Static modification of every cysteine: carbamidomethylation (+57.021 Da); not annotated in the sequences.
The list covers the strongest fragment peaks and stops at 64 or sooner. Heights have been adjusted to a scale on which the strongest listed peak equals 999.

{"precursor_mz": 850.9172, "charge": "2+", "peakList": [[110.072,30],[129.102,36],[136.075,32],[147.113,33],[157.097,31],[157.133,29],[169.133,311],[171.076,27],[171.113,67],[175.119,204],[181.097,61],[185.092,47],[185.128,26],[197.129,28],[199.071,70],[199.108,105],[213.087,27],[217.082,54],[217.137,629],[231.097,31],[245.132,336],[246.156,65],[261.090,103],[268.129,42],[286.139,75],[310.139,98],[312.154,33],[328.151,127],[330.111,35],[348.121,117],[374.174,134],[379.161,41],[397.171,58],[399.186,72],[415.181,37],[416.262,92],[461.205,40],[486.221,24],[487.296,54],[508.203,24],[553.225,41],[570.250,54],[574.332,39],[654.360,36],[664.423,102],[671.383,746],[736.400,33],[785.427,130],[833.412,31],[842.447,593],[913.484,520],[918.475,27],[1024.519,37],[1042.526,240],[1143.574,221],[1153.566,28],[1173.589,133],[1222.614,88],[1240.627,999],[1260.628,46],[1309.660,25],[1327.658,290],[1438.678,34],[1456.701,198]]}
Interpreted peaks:
- 157.097: internal SP-CO
- 157.133: internal LA-CO
- 171.113: internal GL
- 175.119: y1
- 181.097: internal PT-H2O
- 185.092: internal SP
- 185.128: internal LA
- 199.071: internal ES-H2O
- 199.108: internal PT
- 213.087: internal TE-H2O
- 217.082: internal ES
- 217.137: a2
- 231.097: internal TE
- 245.132: b2
- 246.156: y2
- 261.090: internal ME
- 268.129: internal SPT-H2O
- 286.139: internal SPT
- 310.139: internal PTE-H2O
- 328.151: internal PTE
- 330.111: internal MES-H2O
- 348.121: internal MES
- 374.174: b3
- 399.186: internal PTEA
- 415.181: internal ESPT
- 416.262: y4
- 461.205: b4
- 487.296: y5
- 570.250: internal PTEAGN
- 574.332: y6
- 654.360: y7-NH3
- 671.383: y7
- 785.427: y8
- 842.447: y9
- 913.484: y10
- 1024.519: y11-H2O
- 1042.526: y11
- 1143.574: y12
- 1222.614: y13-H2O
- 1240.627: y13
- 1309.660: y14-H2O
- 1327.658: y14
- 1456.701: y15
Proposed sequence: IMESPTEAGNPSAGLAR, secure, 99%
PTMs: none | Monoisotopic mass: 1699.8199 Da | Error: -0.1 ppm | Neutral mass: 1699.820 Da | Order taken from the database: I1-M2, G14-L15

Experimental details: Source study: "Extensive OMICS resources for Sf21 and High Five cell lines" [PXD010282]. Species listed for the study: Spodoptera frugiperda and Trichoplusia ni. Sample details: strain: Sf21; material: cells; extract: tryptic peptides, high pH reversed-phase prefractionated; method: MaxQuant Andromeda peak list, HCD FTMS. Protease for the digest: trypsin. Fragments with a clear isotope pattern were recalculated as singly charged ions.